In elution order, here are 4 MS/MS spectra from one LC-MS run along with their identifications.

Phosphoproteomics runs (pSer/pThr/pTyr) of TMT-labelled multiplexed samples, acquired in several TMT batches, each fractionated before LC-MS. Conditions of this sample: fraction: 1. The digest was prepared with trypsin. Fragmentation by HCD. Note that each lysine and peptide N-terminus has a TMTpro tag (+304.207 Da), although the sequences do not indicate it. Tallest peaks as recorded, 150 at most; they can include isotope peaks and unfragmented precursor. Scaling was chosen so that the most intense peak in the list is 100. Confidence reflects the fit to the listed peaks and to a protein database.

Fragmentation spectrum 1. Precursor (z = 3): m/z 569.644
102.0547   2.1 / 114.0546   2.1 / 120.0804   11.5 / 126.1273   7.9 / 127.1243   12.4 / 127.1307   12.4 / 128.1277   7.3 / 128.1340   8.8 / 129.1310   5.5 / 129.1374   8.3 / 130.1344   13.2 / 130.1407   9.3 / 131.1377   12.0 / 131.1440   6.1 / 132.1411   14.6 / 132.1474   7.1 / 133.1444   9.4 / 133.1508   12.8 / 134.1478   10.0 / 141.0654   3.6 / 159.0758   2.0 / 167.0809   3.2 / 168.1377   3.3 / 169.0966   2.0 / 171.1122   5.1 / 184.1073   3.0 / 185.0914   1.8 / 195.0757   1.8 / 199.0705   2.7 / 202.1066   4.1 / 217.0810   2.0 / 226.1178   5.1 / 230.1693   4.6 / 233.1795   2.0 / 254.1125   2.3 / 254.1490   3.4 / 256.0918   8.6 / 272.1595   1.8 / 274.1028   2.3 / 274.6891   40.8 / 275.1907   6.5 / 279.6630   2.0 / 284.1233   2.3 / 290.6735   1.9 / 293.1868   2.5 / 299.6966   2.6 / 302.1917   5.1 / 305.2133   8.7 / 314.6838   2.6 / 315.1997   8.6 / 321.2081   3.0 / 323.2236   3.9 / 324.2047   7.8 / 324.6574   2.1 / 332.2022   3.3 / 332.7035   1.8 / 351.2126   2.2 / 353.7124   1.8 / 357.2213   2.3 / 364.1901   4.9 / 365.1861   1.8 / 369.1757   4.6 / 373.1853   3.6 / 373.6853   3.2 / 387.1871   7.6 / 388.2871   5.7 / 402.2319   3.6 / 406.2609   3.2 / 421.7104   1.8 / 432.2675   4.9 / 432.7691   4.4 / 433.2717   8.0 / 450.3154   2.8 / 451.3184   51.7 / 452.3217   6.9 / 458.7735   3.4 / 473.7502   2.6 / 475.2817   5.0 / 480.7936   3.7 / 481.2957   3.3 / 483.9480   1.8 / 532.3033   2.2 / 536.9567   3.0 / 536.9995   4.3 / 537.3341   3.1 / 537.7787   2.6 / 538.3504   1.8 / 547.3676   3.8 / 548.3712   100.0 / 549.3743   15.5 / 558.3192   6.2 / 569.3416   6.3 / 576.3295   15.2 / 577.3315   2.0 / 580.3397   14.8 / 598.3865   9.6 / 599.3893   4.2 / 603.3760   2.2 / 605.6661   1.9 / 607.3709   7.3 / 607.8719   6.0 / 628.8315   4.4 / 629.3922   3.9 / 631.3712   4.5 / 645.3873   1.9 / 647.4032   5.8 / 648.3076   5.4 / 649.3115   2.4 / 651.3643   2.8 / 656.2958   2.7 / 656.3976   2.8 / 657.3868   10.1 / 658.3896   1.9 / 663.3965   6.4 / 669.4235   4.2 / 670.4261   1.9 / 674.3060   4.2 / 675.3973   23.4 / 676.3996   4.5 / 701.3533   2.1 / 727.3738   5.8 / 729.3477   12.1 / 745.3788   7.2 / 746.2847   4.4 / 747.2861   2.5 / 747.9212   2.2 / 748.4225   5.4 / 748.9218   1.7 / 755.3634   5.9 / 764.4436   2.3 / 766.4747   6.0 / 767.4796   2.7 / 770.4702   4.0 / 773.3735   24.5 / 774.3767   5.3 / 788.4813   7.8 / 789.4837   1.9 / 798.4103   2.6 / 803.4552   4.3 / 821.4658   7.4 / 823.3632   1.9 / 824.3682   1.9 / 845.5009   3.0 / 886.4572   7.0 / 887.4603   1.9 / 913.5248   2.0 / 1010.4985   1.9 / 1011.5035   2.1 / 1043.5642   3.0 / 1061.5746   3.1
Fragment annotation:
126.1273,reporter
127.1243,reporter
127.1307,reporter
128.1277,reporter
128.1340,reporter
129.1310,reporter
129.1374,reporter
130.1344,reporter
130.1407,reporter
131.1377,reporter
131.1440,reporter
132.1411,reporter
132.1474,reporter
133.1444,reporter
133.1508,reporter
134.1478,reporter
141.0654,int(GT-H2O)
159.0758,int(GT)
171.1122,int(LG)
199.0705,int(TD-H2O)
217.0810,int(TD)
254.1490,int(LGT-H2O)
256.0918,int(GTD-H2O)
272.1595,int(LGT)
274.1028,int(GTD)
274.6891,y2 2+
275.1907,y2 2+ isotope
305.2133,cleaved tag
332.2022,y3 2+
332.7035,y3 2+ isotope
387.1871,int(LGTD)
402.2319,y5-H2O 2+
406.2609,b1
451.3184,y1
452.3217,y1 isotope
458.7735,y6-H2O 2+
475.2817,b2-H3PO4
548.3712,y2
549.3743,y2 isotope
576.3295,b3-H3PO4
577.3315,b3-H3PO4 isotope
645.3873,y3-H2O
656.2958,b3-H2O
663.3965,y3
674.3060,b3
675.3973,b4-H3PO4
676.3996,b4-H3PO4 isotope
745.3788,a4
755.3634,b4-H2O
764.4436,y4
773.3735,b4
774.3767,b4 isotope
788.4813,b5-H3PO4
789.4837,b5-H3PO4 isotope
803.4552,y5-H2O
821.4658,y5
845.5009,b6-H3PO4
886.4572,b5
887.4603,b5 isotope
1061.5746,b8-H3PO4
Top candidate: TS[+79.9663]TVLGTDPK, good, 95%
Calculated mass: 1705.9149 Da; Matched intensity: 63%

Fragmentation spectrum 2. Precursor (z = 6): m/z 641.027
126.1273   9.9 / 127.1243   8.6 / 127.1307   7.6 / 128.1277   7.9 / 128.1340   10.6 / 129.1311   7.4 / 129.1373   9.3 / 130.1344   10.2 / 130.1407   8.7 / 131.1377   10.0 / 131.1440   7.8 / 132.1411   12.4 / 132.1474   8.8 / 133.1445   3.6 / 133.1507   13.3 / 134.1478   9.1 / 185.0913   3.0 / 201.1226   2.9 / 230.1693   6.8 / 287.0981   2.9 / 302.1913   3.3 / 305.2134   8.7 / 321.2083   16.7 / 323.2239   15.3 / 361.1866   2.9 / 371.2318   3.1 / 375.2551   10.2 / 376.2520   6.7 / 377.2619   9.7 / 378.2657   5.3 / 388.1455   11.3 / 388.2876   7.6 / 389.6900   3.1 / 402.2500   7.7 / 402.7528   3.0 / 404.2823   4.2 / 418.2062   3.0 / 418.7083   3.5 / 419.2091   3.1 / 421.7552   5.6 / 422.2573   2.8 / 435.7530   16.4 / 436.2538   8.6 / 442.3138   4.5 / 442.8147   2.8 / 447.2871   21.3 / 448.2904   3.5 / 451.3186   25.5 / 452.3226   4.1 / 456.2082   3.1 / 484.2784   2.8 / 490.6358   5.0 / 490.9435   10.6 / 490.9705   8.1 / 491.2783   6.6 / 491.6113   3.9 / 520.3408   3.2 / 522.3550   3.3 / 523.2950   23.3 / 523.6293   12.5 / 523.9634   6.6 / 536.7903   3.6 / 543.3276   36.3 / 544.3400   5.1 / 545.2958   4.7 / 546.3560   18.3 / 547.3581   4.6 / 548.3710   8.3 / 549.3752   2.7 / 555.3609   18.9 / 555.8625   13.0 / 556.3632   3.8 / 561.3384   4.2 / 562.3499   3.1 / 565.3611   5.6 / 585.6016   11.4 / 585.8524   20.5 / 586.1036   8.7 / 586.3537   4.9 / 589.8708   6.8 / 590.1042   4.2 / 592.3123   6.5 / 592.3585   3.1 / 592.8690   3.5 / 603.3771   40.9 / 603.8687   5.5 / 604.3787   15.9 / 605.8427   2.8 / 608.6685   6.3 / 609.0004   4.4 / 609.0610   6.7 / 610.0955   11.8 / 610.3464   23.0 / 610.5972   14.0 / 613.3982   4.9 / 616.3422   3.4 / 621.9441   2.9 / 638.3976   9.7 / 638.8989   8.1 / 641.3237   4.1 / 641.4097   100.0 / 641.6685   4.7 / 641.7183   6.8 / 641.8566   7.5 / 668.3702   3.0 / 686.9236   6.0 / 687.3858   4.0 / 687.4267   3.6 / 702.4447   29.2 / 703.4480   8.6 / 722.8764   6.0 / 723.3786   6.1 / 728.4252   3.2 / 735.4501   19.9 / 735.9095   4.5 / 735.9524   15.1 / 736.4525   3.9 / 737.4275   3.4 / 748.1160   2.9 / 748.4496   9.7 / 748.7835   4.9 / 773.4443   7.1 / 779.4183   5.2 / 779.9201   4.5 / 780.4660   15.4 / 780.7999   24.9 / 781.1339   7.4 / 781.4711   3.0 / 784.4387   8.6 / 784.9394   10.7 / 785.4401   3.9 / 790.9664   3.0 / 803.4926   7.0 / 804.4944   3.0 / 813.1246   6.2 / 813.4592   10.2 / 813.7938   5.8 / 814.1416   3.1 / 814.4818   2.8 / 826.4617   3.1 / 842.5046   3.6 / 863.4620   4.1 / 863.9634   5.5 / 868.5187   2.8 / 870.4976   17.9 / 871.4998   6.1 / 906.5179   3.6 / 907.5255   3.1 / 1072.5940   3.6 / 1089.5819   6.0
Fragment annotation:
126.1273,reporter
127.1243,reporter
127.1307,reporter
128.1277,reporter
128.1340,reporter
129.1311,reporter
129.1373,reporter
130.1344,reporter
130.1407,reporter
131.1377,reporter
131.1440,reporter
132.1411,reporter
132.1474,reporter
133.1445,reporter
133.1507,reporter
134.1478,reporter
287.0981,int(GND)
305.2134,cleaved tag
376.2520,b1
388.1455,int(TGND)
442.3138,y2 2+
442.8147,y2 2+ isotope
447.2871,b2
448.2904,b2 isotope
451.3186,y1
452.3226,y1 isotope
490.9435,y7 3+
491.2783,y7 3+ isotope
491.6113,y7 3+ 2nd isotope
523.2950,y8 3+
523.6293,y8 3+ isotope
523.9634,y8 3+ 2nd isotope
546.3560,b3
547.3581,b3 isotope
555.3609,y4 2+
555.8625,y4 2+ isotope
556.3632,y4 2+ 2nd isotope
589.8708,y5-H3PO4 2+
603.3771,b4
604.3787,b4 isotope
638.3976,y6-H3PO4 2+
638.8989,y6-H3PO4 2+ isotope
686.9236,y7-H3PO4 2+
687.3858,y6 2+
687.4267,y7-H3PO4 2+ isotope
702.4447,b5
703.4480,b5 isotope
735.4501,y8-H3PO4 2+
735.9095,y7 2+
735.9524,y8-H3PO4 2+ isotope
736.4525,y8-H3PO4 2+ 2nd isotope
773.4443,int(PNKE)
784.4387,y8 2+
784.9394,y8 2+ isotope
785.4401,y8 2+ 2nd isotope
803.4926,b6
804.4944,b6 isotope
813.1246,y13 3+
813.4592,y13 3+ isotope
813.7938,y13 3+ 2nd isotope
842.5046,b7-H2O
870.4976,int(PPNKE)
871.4998,int(PPNKE) isotope
1089.5819,b9
Top candidate: AAVGVTGNDITTPPNKEPPPS[+79.9663]PEKK, firm, 98%
Calculated mass: 3840.1180 Da; Matched intensity: 49%

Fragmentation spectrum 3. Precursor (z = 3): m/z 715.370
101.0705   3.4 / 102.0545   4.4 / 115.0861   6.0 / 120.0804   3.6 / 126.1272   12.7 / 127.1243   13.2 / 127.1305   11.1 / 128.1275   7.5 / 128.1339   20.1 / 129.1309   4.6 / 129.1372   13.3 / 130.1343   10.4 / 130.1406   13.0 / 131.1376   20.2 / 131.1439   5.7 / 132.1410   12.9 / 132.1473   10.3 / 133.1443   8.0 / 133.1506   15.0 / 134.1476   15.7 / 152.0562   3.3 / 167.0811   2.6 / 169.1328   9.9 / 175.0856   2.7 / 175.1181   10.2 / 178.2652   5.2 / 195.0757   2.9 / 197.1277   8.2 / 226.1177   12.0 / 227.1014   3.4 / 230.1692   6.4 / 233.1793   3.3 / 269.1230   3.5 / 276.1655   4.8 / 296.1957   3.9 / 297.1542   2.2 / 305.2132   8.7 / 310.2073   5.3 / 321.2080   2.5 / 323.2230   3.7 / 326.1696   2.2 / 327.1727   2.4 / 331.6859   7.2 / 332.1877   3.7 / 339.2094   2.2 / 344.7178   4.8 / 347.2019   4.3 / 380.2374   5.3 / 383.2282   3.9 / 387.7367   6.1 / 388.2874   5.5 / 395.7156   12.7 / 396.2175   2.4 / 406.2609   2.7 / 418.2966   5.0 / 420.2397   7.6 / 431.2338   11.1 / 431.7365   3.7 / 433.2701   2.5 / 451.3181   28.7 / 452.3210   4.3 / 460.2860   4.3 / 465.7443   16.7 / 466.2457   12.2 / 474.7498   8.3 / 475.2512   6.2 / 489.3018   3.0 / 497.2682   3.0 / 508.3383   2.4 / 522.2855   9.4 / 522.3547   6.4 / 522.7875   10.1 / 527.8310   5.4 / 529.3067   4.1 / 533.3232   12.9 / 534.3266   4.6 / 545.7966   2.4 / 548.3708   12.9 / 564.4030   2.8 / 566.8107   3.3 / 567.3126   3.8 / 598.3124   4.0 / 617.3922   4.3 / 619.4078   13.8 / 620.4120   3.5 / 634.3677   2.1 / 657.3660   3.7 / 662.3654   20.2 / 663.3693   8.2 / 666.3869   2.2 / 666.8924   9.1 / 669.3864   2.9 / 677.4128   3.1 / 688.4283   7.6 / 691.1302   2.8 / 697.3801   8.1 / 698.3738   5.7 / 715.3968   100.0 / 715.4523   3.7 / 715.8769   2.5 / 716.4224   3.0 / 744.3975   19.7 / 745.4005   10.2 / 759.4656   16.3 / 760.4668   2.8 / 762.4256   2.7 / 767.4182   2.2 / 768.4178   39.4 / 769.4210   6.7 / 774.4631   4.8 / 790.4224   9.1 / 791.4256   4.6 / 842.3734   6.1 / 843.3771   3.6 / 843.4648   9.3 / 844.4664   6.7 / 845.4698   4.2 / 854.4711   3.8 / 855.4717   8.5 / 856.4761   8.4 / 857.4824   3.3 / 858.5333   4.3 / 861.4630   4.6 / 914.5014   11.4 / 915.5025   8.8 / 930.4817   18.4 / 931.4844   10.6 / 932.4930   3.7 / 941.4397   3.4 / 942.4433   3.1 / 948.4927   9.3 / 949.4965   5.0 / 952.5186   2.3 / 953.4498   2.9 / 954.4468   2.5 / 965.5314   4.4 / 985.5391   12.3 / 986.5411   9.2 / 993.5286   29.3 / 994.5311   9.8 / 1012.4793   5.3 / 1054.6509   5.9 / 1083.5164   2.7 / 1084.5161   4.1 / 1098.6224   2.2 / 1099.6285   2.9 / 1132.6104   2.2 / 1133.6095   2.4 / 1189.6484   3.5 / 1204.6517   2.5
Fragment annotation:
101.0705,imm. Q
102.0545,imm. E
126.1272,reporter
127.1243,reporter
127.1305,reporter
128.1275,reporter
128.1339,reporter
129.1309,reporter
129.1372,reporter
130.1343,reporter
130.1406,reporter
131.1376,reporter
131.1439,reporter
132.1410,reporter
132.1473,reporter
133.1443,reporter
133.1506,reporter
134.1476,reporter
175.1181,y1
276.1655,y2
305.2132,cleaved tag
347.2019,y3
420.2397,b1
460.2860,y4
529.3067,y5-H3PO4
533.3232,b2
534.3266,b2 isotope
634.3677,a3
657.3660,y6-H3PO4
662.3654,b3
663.3693,b3 isotope
744.3975,y7-H3PO4
745.4005,y7-H3PO4 isotope
762.4256,a4
790.4224,b4
791.4256,b4 isotope
842.3734,y7
843.3771,y7 isotope
861.4630,b5
914.5014,y9-H3PO4
915.5025,y9-H3PO4 isotope
930.4817,b6-H2O
931.4844,b6-H2O isotope
932.4930,b6-H2O 2nd isotope
941.4397,y8
942.4433,y8 isotope
948.4927,b6
949.4965,b6 isotope
985.5391,y10-H3PO4
986.5411,y10-H3PO4 isotope
1012.4793,y9
1083.5164,y10
1098.6224,y11-H3PO4
1099.6285,y11-H3PO4 isotope
1132.6104,b8
1133.6095,b8 isotope
Top candidate: DIEQASLAAVSQS[+79.9663]LATR, firm, 98%
Calculated mass: 2143.0847 Da; Matched intensity: 41%

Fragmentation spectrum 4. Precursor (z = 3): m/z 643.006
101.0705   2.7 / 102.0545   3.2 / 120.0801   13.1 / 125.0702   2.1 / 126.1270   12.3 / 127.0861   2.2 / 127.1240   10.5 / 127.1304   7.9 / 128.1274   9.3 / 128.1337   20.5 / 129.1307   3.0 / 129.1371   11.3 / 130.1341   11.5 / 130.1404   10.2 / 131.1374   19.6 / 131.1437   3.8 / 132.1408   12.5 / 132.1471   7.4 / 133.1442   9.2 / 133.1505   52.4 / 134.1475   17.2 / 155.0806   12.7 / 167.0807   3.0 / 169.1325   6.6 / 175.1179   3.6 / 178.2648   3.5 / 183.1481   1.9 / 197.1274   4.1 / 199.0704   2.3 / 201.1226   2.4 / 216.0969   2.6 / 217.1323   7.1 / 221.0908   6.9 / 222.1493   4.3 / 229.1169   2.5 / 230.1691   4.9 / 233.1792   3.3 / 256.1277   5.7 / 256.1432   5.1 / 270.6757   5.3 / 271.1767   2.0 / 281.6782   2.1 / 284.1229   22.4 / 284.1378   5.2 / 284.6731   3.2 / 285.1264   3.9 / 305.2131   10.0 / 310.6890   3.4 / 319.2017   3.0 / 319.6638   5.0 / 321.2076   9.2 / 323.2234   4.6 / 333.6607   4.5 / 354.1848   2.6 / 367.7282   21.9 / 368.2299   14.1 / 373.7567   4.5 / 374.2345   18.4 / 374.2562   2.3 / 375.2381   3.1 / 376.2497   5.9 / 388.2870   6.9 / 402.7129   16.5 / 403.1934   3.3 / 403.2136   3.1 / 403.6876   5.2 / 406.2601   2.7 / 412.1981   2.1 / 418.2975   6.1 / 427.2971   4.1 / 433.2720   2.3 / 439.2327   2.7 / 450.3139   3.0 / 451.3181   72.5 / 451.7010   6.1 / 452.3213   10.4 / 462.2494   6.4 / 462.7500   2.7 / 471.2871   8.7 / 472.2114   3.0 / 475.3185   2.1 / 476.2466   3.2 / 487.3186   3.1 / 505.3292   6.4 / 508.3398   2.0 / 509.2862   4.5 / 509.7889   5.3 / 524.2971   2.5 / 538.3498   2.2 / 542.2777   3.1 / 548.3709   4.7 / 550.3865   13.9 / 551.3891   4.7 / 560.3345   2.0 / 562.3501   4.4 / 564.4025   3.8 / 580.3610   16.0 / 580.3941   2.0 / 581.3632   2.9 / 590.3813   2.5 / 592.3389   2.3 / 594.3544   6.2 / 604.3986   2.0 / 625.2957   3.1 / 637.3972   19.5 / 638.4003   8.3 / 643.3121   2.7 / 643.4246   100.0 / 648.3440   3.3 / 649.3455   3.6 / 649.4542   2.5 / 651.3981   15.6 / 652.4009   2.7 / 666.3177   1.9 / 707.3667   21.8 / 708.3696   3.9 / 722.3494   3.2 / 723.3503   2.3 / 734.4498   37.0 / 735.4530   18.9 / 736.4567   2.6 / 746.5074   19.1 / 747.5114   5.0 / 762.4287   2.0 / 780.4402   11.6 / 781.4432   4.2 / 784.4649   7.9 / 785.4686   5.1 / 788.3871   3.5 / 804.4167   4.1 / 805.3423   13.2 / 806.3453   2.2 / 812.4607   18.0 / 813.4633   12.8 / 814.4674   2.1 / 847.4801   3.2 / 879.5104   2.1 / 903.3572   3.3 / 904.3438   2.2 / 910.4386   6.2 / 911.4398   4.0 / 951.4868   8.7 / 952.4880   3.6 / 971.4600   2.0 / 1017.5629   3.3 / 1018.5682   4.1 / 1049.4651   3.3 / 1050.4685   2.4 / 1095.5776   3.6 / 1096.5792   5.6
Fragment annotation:
102.0545,imm. E
120.0801,imm. F
126.1270,reporter
127.1240,reporter
127.1304,reporter
128.1274,reporter
128.1337,reporter
129.1307,reporter
129.1371,reporter
130.1341,reporter
130.1404,reporter
131.1374,reporter
131.1437,reporter
132.1408,reporter
132.1471,reporter
133.1442,reporter
133.1505,reporter
134.1475,reporter
284.1229,int(PGE)
285.1264,int(PGE) isotope
305.2131,cleaved tag
310.6890,y2-NH3 2+
319.2017,y2 2+
367.7282,y3 2+
368.2299,y3 2+ isotope
439.2327,int(PPPF)
451.3181,y1
452.3213,y1 isotope
471.2871,b2-H3PO4
472.2114,b1
509.2862,y6 2+
509.7889,y6 2+ isotope
625.2957,int(PPFPGE)
637.3972,y2
638.4003,y2 isotope
666.3177,b3
734.4498,y3
735.4530,y3 isotope
736.4567,y3 2nd isotope
812.4607,b5-H3PO4
813.4633,b5-H3PO4 isotope
814.4674,b5-H3PO4 2nd isotope
910.4386,b5
911.4398,b5 isotope
1017.5629,y6
1018.5682,y6 isotope
1095.5776,b8-H3PO4
Top candidate: S[+79.9663]PPPFPGEPWK, firm, 99%
Calculated mass: 1925.9938 Da; Matched intensity: 48%